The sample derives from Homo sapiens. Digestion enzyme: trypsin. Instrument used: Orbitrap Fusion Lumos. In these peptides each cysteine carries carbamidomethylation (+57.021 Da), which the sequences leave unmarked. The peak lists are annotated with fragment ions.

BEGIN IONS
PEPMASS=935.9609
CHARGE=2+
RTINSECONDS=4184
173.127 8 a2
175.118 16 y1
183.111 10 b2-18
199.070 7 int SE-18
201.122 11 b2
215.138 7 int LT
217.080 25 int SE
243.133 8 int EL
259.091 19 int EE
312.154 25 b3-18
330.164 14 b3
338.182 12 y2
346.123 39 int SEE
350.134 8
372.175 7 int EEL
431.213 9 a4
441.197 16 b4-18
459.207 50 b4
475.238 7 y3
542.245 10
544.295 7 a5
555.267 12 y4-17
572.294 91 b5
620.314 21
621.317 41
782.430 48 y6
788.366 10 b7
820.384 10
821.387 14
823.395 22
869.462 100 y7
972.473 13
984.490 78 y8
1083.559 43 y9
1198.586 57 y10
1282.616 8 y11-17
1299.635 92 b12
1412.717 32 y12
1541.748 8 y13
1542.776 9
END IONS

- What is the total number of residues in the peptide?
  It contains 16 residues.

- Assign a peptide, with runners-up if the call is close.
  ISEELTDVDSPLPHYR
Posterior probability: 99%
Next best: none close